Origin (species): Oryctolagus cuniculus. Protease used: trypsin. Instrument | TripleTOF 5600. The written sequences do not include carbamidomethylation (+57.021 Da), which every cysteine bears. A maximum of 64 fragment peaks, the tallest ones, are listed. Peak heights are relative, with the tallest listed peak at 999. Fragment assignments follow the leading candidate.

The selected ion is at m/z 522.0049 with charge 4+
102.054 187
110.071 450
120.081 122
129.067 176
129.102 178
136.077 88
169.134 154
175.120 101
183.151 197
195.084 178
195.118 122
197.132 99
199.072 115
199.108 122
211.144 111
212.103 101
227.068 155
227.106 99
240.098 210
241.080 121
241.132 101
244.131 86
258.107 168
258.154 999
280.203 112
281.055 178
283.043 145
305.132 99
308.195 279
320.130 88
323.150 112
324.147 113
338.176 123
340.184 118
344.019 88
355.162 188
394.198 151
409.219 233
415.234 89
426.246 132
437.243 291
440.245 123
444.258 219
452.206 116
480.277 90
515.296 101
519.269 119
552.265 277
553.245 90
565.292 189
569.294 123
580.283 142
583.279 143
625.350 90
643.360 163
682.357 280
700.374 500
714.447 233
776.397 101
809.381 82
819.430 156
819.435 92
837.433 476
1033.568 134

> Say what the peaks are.
175.12 [y1+], 444.26 [y4+], 515.30 [y5+], 258.15 [y5++], 643.36 [y6+], 700.37 [y7+], 837.43 [y8+], 1033.57 [y10+], 258.11 [b2+], 355.16 [b3+], 452.21 [b4+], 565.29 [b5+], 809.38 [b7+], 426.25 [y4-H2O+], 625.35 [y6-H2O+], 682.36 [y7-H2O+], 819.43 [y8-H2O+], 240.10 [b2-H2O+], 241.08 [b2-NH3+], 102.05 [a1+], 183.15 [internal PL-CO], 211.14 [internal PL], 308.20 [internal PPL], 323.15 [internal HGQ], 437.24 [internal PPLE], 519.27 [internal PVHGQ], 552.27 [internal PPLED], 110.07 [immonium H]

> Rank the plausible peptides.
{"EQPPLEDQDPVHGQAPATR": "near certain, 99%"}

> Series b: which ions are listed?
b2, b3, b4, b5 and b7.

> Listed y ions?
y1, y4, y5, y6, y7, y8 and y10.

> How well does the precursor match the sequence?
That is an error of -0.9 ppm, since the calculated m/z is 522.0054.

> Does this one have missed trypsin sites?
It has none.